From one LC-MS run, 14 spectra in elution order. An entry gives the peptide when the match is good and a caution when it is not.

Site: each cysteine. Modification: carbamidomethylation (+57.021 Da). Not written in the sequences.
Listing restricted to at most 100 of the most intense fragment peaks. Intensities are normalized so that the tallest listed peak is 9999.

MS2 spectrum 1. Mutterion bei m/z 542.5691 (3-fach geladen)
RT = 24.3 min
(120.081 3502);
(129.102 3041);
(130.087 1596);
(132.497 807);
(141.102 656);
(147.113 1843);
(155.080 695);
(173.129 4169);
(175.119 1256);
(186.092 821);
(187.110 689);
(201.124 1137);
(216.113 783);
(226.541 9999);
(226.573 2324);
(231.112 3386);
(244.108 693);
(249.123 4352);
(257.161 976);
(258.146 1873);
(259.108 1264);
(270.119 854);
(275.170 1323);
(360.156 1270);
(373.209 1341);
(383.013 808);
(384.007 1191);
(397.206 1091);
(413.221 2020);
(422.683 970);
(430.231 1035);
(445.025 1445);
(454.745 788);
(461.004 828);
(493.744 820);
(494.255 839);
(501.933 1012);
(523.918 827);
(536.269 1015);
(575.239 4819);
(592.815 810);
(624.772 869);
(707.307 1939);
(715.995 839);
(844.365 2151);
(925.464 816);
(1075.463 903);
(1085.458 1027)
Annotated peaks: 147.113 -> y1 +K, 275.170 -> y2 +Q, 707.307 -> y6, 844.365 -> y7 +H, 422.683 -> y7^2, 575.239 -> y10^2 +SAM[Oxidation], 624.772 -> y11^2 +V, 129.102 -> y1-H2O, 130.087 -> y1-NH3, 257.161 -> y2-H2O, 258.146 -> y2-NH3, 259.108 -> b2-H2O, 360.156 -> b3-H2O, 249.123 -> a2, 120.081 -> imm F
Putative IDs:
* EFTVSAM[Oxidation]HGDMEQK 90%
PTMs: oxidation on M7
Explained intensity: 40%
Observed mass: 1624.685 Da
Order taken from the database: E1-T3, S5-M7, G9-E12

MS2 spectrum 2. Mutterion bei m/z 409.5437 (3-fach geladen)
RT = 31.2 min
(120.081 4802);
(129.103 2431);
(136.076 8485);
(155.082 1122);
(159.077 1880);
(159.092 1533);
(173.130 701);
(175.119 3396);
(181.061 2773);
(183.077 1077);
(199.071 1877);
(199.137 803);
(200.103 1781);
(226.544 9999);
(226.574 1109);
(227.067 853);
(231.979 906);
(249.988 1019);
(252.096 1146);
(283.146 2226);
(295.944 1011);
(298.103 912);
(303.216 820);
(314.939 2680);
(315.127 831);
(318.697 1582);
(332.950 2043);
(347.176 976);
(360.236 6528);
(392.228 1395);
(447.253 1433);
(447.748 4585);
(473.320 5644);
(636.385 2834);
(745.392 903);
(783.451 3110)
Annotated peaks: 175.119 -> y1 +R, 303.216 -> y2 +K, 360.236 -> y3 +G, 473.320 -> y4 +L, 636.385 -> y5 +Y, 318.697 -> y5^2, 783.451 -> y6 +F, 392.228 -> y6^2, 447.748 -> y7-NH3^2, 227.067 -> b2-H2O, 298.103 -> b3-H2O, 200.103 -> internal AQ, 120.081 -> imm F, 136.076 -> imm Y
Putative IDs:
* EDAQFYLGKR 99%
PTMs: none
Explained intensity: 54%
Observed mass: 1225.609 Da
Order taken from the database: E1-Q4

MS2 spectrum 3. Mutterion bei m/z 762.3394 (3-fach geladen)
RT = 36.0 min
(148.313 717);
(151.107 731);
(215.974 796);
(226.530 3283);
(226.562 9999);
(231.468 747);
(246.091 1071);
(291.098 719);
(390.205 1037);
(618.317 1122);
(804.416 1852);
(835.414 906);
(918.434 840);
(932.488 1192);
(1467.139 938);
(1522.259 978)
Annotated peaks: 390.205 -> y3 +NTR, 618.317 -> y5 +ID, 804.416 -> y7 +SV, 932.488 -> y8 +Q, 246.091 -> b2 +MN
Putative IDs:
* MNFSHGSYEYHQSVIDNTR 90%
PTMs: none
Explained intensity: 23%
Observed mass: 2283.996 Da
Order taken from the database: M1-N2, F3-H11, S13-V14, I15-D16, N17-R19

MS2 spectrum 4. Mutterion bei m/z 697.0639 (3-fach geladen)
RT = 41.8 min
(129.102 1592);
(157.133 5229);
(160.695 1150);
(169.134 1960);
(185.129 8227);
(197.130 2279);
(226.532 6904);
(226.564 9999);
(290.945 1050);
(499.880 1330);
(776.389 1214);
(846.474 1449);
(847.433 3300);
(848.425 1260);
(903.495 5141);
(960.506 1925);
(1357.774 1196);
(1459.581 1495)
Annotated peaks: 776.389 -> y8, 847.433 -> y9 +A, 960.506 -> y10 +I, 903.495 -> y18^2, 185.129 -> b2 +AI, 129.102 -> y1-H2O, 157.133 -> a2, 169.134 -> internal VP-CO, 197.130 -> internal VP
Putative IDs:
* AIVPVIKGHDVIAQAQSGTGK 90%
PTMs: none
Explained intensity: 54%
Observed mass: 2088.170 Da
Order taken from the database: A1-I2, P4-V11, Q14-K21

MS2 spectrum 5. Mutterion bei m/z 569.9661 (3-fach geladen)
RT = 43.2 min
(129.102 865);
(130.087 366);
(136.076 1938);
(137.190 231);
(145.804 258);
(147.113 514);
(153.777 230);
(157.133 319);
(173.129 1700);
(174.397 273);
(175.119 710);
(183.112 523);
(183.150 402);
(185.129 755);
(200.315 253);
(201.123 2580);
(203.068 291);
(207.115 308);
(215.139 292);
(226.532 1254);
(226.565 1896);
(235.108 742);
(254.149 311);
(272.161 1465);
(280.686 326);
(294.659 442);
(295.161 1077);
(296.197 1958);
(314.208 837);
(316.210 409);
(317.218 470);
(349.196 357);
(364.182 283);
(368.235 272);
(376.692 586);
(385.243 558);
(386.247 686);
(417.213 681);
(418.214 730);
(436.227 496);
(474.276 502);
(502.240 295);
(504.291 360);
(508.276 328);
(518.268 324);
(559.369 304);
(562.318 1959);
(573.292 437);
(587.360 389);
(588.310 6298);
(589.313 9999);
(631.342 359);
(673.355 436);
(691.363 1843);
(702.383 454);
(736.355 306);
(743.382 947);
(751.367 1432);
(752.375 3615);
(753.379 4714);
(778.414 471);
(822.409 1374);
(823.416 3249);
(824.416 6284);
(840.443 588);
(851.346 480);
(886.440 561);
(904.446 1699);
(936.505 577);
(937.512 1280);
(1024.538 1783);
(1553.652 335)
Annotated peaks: 147.113 -> y1 +K, 317.218 -> y3 +GL, 562.318 -> y6 +GST, 691.363 -> y7 +E, 474.276 -> b4, 587.360 -> b5 +I, 702.383 -> b6 +D, 904.446 -> b8 +SD, 129.102 -> y1-H2O, 130.087 -> y1-NH3, 201.123 -> y4-NH3^2, 673.355 -> y7-H2O, 840.443 -> b8-CH4SO, 886.440 -> b8-H2O, 559.369 -> a5
Putative IDs:
* KVM[Oxidation]VIDSDLEGSTGLK 90%
PTMs: oxidation on M3
Explained intensity: 16%
Observed mass: 1706.876 Da
Order taken from the database: K1-V4, S7-D8, G11-T13, G14-L15

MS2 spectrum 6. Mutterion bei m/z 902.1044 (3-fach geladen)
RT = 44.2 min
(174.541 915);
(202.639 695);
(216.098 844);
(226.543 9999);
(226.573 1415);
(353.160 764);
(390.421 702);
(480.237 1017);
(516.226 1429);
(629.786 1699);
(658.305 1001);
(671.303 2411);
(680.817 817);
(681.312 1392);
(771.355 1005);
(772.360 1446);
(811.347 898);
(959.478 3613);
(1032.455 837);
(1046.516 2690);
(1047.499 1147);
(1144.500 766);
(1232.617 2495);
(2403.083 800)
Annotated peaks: 959.478 -> y11, 480.237 -> y11^2, 1046.516 -> y12 +S, 1232.617 -> y14 +SV, 216.098 -> b2 +TN, 353.160 -> b3 +H, 516.226 -> b4 +Y, 811.347 -> b7 +GHT, 1144.500 -> b10 +GYI, 629.786 -> b11^2 +N, 671.303 -> b12-H2O^2, 771.355 -> b14-H2O^2
Putative IDs:
* TNHYGHTGYINTISVSPDGSLAASGGK 90%
PTMs: none
Explained intensity: 48%
Observed mass: 2703.291 Da
Order taken from the database: T1-N2, G5-T7, G8-I10, T12-I13, S14-V15, P17-K27

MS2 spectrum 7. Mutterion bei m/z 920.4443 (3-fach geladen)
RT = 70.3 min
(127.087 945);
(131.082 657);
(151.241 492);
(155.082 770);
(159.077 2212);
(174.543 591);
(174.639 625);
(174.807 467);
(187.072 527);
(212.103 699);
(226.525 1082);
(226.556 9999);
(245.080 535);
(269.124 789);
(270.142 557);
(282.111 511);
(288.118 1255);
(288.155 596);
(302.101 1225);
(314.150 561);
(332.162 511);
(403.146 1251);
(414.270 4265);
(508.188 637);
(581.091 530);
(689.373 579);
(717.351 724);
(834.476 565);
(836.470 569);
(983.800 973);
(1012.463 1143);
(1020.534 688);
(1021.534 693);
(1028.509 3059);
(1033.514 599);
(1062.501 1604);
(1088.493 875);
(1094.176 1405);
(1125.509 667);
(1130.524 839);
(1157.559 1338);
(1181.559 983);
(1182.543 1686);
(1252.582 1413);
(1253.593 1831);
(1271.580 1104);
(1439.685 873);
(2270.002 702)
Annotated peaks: 414.270 -> y4, 834.476 -> y8, 155.082 -> b2 +GP, 269.124 -> b3 +N, 127.087 -> a2
Putative IDs:
* GPNGAASGVGAQHSQDYAAWYGSIPGLK 60%
Observed mass: 2758.311 Da

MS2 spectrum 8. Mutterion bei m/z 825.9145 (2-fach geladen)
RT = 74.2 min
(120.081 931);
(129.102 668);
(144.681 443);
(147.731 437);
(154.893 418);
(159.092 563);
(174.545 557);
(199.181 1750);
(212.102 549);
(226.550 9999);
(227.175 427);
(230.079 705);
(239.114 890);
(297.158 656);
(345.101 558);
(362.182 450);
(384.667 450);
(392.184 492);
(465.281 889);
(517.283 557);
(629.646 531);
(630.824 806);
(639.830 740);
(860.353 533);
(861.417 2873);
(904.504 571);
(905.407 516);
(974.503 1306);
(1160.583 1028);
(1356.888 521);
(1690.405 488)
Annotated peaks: 861.417 -> y11, 974.503 -> y12 +I, 1160.583 -> y13 +W, 392.184 -> b3 +YDI, 159.092 -> imm W
Putative IDs:
* YDIVWIGGGSGGVAGSR 90%
PTMs: none
Explained intensity: 19%
Observed mass: 1649.814 Da
Order taken from the database: Y1-I3, G7-R17

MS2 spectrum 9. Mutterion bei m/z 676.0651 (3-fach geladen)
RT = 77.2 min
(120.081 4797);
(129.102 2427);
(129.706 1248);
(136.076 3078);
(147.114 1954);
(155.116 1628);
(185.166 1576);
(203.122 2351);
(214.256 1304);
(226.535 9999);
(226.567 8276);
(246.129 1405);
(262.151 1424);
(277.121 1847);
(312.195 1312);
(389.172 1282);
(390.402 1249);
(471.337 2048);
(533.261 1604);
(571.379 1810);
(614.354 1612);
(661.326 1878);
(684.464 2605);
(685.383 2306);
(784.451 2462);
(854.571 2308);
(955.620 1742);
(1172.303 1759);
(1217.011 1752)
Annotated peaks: 147.114 -> y1 +K, 571.379 -> y5, 684.464 -> y6 +I, 854.571 -> y8 +GL, 955.620 -> y9 +T, 614.354 -> b6, 685.383 -> b7 +A, 784.451 -> b8 +V, 129.102 -> y1-H2O
Putative IDs:
* KADISVAVATDTGLITPIIK 90%
PTMs: none
Explained intensity: 27%
Observed mass: 2025.173 Da
Order taken from the database: K1-V6, A9-D11, G13-L14, T16-I19

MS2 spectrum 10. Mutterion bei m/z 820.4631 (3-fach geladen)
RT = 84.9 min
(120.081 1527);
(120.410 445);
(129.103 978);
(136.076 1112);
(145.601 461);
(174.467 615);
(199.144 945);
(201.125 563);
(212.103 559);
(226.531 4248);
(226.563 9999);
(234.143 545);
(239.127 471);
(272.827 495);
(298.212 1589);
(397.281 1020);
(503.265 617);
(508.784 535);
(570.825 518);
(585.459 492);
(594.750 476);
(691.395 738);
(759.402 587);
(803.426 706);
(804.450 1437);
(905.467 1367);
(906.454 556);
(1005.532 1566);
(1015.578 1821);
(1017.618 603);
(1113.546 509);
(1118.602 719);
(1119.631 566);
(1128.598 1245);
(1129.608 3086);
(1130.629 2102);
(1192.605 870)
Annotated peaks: 234.143 -> y2 +SK, 691.395 -> y7, 1015.578 -> y10 +PNI, 1129.608 -> y11 +N, 1005.532 -> b9, 503.265 -> b9^2, 1118.602 -> b10 +I, 129.103 -> y1-H2O, 136.076 -> imm Y
Putative IDs:
* ALKEEGIYTILVNPNIATIATSK 90%
PTMs: none
Explained intensity: 24%
Observed mass: 2458.367 Da
Order taken from the database: A1-T9, L11-V12, P14-I16, A17-T21, S22-K23

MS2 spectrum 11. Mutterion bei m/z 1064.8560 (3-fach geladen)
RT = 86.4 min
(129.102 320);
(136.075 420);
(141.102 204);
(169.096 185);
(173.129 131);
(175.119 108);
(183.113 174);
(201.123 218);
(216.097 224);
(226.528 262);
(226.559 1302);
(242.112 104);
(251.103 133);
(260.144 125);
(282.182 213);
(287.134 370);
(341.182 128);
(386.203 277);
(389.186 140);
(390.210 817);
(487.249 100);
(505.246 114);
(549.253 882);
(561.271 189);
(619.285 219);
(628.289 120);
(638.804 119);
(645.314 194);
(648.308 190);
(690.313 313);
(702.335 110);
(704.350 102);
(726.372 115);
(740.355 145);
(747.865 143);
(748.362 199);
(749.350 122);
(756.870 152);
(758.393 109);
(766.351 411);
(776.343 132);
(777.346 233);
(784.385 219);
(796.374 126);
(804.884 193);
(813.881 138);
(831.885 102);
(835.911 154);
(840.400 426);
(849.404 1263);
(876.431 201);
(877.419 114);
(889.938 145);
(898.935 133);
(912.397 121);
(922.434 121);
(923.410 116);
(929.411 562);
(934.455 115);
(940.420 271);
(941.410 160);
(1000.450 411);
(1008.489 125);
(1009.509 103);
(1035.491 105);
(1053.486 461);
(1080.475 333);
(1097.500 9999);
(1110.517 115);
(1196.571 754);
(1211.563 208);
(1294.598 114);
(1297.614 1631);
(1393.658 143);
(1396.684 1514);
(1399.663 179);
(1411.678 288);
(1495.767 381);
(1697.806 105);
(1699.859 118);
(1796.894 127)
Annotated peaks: 175.119 -> y1 +R, 390.210 -> y3 +SQ, 619.285 -> y5 +ND, 766.351 -> y6 +F, 929.411 -> y7 +Y, 1000.450 -> y8 +A, 1097.500 -> y9 +P, 549.253 -> y9^2, 1196.571 -> y10 +V, 1297.614 -> y11 +T, 1396.684 -> y12 +V, 1495.767 -> y13 +V, 260.144 -> b2 +MK, 389.186 -> b3 +E, 561.271 -> b5 +TA, 690.313 -> b6 +E, 777.346 -> b7 +S, 940.420 -> b8 +Y, 1053.486 -> b9 +L, 1110.517 -> b10 +G, 1211.563 -> b11 +T, 1411.678 -> b13 +TV, 756.870 -> b14^2 +T, 813.881 -> b15^2 +N, 1697.806 -> b16 +A, 849.404 -> b16^2, 1796.894 -> b17 +V, 898.935 -> b17^2, 912.397 -> y7-NH3, 1080.475 -> y9-NH3, 1035.491 -> b9-H2O, 1294.598 -> b12-H2O, 1393.658 -> b13-H2O, 747.865 -> b14-H2O^2, 748.362 -> b14-NH3^2, 804.884 -> b15-H2O^2, 840.400 -> b16-H2O^2, 889.938 -> b17-H2O^2, 749.350 -> a7, 141.102 -> internal PA-CO, 169.096 -> internal PA, 173.129 -> internal TV-CO, 183.113 -> internal TV-H2O, 201.123 -> internal TV, 216.097 -> internal TN, 251.103 -> internal SY, 287.134 -> internal TNA, 386.203 -> internal VTNA, 136.075 -> imm Y
Putative IDs:
* MKETAESYLGTTVTNAVVTVPAYFNDSQR 99%
PTMs: none
Explained intensity: 82%
Observed mass: 3191.546 Da
Order taken from the database: M1-K2, T4-A5, T12-V13, N25-D26, S27-Q28

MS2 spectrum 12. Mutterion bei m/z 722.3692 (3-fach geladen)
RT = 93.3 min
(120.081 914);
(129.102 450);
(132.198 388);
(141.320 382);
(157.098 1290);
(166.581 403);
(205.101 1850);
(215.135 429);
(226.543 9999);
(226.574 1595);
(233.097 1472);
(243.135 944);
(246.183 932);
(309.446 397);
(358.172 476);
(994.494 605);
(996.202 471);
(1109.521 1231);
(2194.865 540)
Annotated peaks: 246.183 -> y2 +VK, 994.494 -> y9, 1109.521 -> y10 +D, 233.097 -> b2 +TM, 129.102 -> y1-H2O, 205.101 -> a2, 120.081 -> imm F
Putative IDs:
* TMLELLNQLDGFDTRGDVK 60%
Observed mass: 2164.086 Da

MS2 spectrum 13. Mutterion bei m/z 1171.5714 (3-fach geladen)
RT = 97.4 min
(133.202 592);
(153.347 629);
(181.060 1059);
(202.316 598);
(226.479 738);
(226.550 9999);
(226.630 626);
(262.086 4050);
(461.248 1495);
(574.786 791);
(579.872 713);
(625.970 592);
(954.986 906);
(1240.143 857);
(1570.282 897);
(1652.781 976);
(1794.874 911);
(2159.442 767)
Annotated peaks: 461.248 -> y4, 1652.781 -> y16, 1794.874 -> y18 +AA, 262.086 -> b2 +NM[Oxidation]
Putative IDs:
* NM[Oxidation]ITGTSQADCAILIIAAGTGEFEAGISKDGQTR 60%
Observed mass: 3511.692 Da

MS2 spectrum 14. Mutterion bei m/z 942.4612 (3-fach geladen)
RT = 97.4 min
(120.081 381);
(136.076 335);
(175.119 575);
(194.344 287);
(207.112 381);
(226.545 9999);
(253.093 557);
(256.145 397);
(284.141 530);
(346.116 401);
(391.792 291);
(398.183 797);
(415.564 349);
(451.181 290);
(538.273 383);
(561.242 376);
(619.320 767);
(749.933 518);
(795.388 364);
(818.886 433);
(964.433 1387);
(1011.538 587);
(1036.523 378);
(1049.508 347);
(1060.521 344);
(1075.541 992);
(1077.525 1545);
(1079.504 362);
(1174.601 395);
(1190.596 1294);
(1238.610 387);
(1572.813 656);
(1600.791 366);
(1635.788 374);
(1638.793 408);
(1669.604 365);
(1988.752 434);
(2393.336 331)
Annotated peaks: 1075.541 -> y8, 538.273 -> y8^2, 1238.610 -> y9 +Y, 1635.788 -> y12 +PWN, 253.093 -> b2 +HD, 619.320 -> b6, 964.433 -> b9 +CGQ, 1077.525 -> b10 +I, 1190.596 -> b11 +I, 1011.538 -> y8-CH4SO, 1174.601 -> y9-CH4SO, 1036.523 -> b18-NH3^2, 346.116 -> internal CGQ, 398.183 -> internal PWN, 561.242 -> internal PWNY, 136.076 -> imm Y
Putative IDs:
* HDPIGVCGQIIPWNYPIQM[Oxidation]WAWK 90%
PTMs: oxidation on M19
Explained intensity: 37%
Observed mass: 2824.362 Da
Order taken from the database: H1-D2, P3-V6, C7-Q9, P12-N14, P16-K23

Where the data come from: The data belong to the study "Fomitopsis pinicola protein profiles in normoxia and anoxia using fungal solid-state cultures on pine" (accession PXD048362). Organism of origin: Fomitopsis pinicola. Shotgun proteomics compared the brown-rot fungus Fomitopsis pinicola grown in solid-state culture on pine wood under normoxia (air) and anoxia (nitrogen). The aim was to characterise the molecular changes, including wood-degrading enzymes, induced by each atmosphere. Peptides were generated by digestion with trypsin. The instrument in this experiment was Orbitrap Exploris 480.